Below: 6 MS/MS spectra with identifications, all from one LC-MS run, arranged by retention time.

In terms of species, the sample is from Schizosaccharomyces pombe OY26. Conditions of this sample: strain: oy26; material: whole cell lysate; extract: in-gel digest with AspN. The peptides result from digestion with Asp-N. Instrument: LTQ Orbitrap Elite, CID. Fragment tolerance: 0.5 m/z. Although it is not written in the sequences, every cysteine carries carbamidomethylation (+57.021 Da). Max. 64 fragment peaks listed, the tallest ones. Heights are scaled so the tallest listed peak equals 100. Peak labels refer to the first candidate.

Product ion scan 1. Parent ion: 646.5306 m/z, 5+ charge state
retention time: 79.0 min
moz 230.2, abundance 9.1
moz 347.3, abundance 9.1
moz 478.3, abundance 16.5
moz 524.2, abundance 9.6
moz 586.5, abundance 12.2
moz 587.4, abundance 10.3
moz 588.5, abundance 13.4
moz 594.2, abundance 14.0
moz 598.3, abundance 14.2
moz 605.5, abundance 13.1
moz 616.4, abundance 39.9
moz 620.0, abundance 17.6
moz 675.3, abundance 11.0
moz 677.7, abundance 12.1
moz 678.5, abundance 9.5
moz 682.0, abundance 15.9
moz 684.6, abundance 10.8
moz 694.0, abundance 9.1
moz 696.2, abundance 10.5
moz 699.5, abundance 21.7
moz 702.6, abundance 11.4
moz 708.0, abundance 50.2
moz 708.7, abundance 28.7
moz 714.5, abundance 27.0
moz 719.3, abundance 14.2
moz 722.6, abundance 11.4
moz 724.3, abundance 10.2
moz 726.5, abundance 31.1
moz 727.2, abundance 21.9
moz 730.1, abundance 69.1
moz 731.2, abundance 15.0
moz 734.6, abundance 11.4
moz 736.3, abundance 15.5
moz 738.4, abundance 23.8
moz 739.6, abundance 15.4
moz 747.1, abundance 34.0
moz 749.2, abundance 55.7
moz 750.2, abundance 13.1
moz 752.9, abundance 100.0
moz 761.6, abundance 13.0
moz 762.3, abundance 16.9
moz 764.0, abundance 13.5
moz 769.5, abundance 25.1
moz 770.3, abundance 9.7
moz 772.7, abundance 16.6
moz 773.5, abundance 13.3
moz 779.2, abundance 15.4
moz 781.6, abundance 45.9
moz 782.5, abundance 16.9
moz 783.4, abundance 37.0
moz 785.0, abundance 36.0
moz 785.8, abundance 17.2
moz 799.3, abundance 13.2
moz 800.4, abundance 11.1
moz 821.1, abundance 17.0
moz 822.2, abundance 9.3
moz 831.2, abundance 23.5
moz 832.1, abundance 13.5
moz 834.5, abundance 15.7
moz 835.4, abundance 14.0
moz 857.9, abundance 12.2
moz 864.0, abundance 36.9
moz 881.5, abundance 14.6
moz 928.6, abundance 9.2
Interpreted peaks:
ion	m/z
y3 +TKV	347.3
y4 +M	478.3
y7 +GAY	769.5
y14^2	785.0
y15^2 +V	834.5
y19^3	730.1
b10^2	586.5
b12^2 +NE	708.0
b13^2 +F	781.6
b14^2 +V	831.2
b15^2 +T	881.5
b6-H2O	738.4
y7+i	770.3
Best match: DEINKRTNAENEFVTIKKDVDGAYMTKV 90%
Modifications: none | Monoisotopic mass: 3227.6132 Da | Precursor error: +1.0 ppm | Matched intensity: 27%

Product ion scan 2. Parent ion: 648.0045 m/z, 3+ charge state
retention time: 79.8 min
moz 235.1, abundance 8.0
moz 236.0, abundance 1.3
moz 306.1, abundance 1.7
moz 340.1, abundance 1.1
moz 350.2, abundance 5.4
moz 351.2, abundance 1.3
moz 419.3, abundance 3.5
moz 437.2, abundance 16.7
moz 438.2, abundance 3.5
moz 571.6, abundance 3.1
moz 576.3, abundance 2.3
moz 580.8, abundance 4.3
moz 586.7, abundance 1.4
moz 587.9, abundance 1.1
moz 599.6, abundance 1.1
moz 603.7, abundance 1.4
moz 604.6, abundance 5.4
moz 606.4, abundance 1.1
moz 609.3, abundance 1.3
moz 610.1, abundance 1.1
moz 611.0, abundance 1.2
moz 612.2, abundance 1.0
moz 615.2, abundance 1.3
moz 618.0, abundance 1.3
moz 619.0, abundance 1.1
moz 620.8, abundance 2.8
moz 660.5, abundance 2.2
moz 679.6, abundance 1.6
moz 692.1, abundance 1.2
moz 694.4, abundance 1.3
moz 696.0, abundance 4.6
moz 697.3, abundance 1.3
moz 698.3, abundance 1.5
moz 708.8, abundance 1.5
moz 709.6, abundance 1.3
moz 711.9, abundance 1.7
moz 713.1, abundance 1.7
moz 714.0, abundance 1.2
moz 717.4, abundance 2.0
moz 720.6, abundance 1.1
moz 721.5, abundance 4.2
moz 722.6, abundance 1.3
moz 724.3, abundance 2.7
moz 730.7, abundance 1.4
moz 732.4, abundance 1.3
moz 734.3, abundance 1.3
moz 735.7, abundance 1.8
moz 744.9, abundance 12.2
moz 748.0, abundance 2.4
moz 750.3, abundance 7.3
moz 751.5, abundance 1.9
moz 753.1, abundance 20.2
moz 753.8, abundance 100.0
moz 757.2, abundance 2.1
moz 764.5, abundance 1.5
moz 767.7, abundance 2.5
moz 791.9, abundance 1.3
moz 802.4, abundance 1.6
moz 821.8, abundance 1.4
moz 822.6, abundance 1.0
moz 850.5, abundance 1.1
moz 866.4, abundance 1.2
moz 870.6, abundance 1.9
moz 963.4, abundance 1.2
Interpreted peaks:
ion	m/z
y4	437.2
b12^2	696.0
b13^2 +D	753.8
y4-H2O	419.3
b13-NH3^2 or b13-H2O^2	744.9
y4+i	438.2
Best match: DALDKIRYQSLSDPHAL 90%
Modifications: none | Monoisotopic mass: 1940.9956 Da | Precursor error: -2.0 ppm | Matched intensity: 51%

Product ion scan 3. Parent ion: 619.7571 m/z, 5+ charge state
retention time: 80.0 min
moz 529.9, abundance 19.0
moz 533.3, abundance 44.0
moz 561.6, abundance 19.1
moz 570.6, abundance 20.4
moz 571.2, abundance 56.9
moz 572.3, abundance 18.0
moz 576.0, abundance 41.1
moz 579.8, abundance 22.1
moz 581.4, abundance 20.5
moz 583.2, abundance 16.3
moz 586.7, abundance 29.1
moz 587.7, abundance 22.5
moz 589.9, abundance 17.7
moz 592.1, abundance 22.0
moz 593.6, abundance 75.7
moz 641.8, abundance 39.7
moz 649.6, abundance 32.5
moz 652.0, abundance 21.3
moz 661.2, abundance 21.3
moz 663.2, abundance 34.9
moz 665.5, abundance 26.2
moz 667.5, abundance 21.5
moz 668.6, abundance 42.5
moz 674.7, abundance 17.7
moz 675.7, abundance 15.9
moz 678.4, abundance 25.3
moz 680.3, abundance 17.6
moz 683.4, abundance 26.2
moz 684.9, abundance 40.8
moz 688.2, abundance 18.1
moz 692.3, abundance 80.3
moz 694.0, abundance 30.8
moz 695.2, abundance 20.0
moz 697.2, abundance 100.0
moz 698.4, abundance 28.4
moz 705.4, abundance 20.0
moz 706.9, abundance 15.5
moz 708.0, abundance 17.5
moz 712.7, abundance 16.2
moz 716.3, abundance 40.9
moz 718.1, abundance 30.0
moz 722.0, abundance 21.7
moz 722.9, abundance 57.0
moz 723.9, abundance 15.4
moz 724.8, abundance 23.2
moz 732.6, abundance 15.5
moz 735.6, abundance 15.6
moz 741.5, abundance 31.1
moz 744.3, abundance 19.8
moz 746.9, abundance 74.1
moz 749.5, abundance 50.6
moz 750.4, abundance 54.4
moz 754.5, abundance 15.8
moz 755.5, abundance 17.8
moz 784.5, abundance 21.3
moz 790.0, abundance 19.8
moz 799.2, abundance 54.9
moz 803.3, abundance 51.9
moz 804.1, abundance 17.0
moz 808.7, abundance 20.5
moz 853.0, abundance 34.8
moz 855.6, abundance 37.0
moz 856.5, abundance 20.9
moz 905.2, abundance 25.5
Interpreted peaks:
ion	m/z
y14^2	749.5
y15^2 +V	799.2
y16^2 +L	855.6
y17^2 +V	905.2
b7	744.3
Best match: DSKVDKASVNEIVLVGGSTRIPRVQKLVS 90%
Modifications: none | Monoisotopic mass: 3093.7510 Da | Precursor error: -0.6 ppm | Matched intensity: 10%

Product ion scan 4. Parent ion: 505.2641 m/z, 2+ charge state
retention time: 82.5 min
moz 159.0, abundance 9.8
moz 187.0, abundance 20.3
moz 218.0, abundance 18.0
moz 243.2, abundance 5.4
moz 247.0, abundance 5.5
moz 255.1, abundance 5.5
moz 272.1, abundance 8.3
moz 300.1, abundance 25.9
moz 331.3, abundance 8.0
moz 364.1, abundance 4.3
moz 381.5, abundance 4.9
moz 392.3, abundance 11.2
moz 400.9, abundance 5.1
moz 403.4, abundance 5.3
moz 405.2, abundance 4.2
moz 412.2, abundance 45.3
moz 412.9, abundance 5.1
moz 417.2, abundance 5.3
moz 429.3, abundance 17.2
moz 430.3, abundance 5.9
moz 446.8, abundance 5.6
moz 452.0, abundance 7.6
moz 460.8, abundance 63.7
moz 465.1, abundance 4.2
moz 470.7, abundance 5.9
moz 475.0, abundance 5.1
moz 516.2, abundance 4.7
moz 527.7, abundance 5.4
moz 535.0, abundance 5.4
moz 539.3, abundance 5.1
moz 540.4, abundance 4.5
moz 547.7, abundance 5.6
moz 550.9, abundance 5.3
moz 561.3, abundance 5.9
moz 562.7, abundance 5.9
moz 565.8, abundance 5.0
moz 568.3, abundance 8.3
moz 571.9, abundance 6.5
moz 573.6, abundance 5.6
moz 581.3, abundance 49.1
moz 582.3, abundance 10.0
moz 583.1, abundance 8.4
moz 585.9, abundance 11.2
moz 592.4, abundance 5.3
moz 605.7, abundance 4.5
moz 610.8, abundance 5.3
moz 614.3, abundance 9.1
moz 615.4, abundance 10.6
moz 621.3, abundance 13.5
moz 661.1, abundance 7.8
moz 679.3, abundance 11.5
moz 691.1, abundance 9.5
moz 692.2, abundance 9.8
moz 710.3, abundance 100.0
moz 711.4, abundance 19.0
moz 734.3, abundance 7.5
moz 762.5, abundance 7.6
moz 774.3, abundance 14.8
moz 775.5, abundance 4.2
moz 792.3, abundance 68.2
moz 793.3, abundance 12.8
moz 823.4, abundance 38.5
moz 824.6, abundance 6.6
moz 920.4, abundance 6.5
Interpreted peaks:
ion	m/z
y2 +KA	218.0
y3 +L	331.3
y5 +SY	581.3
y6 +E	710.3
y7 +I	823.4
y7^2	412.2
b2 +DA	187.0
b3 +I	300.1
b4 +E	429.3
b5 +S	516.2
b6 +Y	679.3
b7 +L	792.3
b8 +K	920.4
b8^2	460.8
b7-H2O	774.3
a2	159.0
a3	272.1
b4+i	430.3
y5+i	582.3
y6+i	711.4
b7-H2O+i	775.5
b7+i	793.3
y7+i	824.6
Best match: DAIESYLKA 99%
Modifications: none | Monoisotopic mass: 1008.5128 Da | Precursor error: +0.9 ppm | Matched intensity: 68%

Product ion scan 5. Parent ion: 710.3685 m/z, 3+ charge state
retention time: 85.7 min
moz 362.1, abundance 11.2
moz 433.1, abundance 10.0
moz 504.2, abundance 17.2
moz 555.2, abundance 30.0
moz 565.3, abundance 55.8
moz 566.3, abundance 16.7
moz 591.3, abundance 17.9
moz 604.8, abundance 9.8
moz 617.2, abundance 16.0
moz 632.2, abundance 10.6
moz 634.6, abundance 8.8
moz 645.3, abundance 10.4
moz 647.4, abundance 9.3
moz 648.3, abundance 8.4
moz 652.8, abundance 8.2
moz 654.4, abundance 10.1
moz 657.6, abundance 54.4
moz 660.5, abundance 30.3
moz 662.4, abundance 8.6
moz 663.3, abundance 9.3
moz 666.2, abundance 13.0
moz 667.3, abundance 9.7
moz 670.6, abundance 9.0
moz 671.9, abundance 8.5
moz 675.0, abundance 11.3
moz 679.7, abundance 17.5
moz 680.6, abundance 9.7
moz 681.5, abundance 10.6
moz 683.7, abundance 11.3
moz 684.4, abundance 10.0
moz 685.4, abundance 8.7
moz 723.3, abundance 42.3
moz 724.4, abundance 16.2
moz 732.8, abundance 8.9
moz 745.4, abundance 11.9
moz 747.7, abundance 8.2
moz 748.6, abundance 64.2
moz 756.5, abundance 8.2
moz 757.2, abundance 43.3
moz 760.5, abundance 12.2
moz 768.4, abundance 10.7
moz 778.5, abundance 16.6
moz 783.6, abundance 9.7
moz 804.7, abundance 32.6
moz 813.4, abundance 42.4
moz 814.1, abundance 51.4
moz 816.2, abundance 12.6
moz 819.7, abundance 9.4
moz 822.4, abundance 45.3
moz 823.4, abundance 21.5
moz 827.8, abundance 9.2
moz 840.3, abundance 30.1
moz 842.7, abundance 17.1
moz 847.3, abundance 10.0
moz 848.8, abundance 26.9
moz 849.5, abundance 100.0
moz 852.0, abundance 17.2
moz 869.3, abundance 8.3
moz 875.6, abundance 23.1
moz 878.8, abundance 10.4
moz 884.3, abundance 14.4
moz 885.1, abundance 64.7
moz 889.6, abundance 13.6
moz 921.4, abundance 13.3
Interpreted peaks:
ion	m/z
y5	565.3
y6 +T	666.2
y7 +G	723.3
y8 +V	822.4
y9 +V	921.4
y13^2	657.6
y15^2 +QA	757.2
y16^2 +L	813.4
y17^2 +A	849.5
b3 +DDM	362.1
b4 +A	433.1
b5 +A	504.2
b6 +L	617.2
b8 +QA	816.2
b11^2 +GVH	555.2
b12^2 +V	604.8
b13^2 +V	654.4
y5+i	566.3
y7+i	724.4
y8+i	823.4
Best match: DDMAALQAGVHVVVGTPGRVH 99%
Modifications: none | Monoisotopic mass: 2128.0848 Da | Precursor error: -0.5 ppm | Matched intensity: 45%

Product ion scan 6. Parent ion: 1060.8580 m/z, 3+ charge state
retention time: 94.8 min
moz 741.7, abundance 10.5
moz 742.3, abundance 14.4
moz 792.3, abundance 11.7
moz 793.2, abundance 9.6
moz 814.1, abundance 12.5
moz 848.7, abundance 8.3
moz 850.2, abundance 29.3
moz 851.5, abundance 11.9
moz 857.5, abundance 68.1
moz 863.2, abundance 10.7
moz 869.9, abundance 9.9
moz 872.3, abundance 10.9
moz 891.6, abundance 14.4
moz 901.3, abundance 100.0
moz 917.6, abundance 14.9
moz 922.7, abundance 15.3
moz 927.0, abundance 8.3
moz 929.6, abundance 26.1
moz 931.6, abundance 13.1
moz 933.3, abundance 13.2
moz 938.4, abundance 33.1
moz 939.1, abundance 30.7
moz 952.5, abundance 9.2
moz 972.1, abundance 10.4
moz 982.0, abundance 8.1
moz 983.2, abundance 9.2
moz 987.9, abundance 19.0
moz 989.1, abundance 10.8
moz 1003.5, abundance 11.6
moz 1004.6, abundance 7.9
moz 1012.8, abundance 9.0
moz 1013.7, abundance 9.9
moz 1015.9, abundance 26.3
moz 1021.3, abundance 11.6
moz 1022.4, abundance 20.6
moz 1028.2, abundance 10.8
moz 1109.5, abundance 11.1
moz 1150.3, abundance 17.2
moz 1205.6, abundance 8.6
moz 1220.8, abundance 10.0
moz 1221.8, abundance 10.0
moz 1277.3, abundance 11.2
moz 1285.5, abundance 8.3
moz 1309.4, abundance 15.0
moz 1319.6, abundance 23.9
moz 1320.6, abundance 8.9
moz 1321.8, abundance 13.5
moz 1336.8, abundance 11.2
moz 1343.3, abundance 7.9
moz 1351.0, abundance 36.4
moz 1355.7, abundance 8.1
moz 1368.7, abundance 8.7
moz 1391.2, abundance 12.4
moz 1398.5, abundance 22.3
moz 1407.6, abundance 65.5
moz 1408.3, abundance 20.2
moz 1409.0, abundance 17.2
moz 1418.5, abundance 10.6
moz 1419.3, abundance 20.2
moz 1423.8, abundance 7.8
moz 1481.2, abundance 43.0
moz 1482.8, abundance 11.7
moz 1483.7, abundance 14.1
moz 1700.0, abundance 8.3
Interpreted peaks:
ion	m/z
y9	1022.4
y10 +S	1109.5
y12 +PI	1319.6
y24^2	1277.3
b13	1368.7
b16^2 +GGT	792.3
b18^2 +DY	931.6
b25^3	857.5
b26^2 +M	1351.0
b27^2 +I	1407.6
b27^3	938.4
b17^2 or y15^2	850.2
y23^2 or b24^2	1220.8
y12+i	1320.6
Best match: DTKGPEIRTGLTVGGTDYPISSGHEMIFTT 90%
Modifications: none | Monoisotopic mass: 3179.5445 Da | Precursor error: +2.4 ppm | Matched intensity: 32%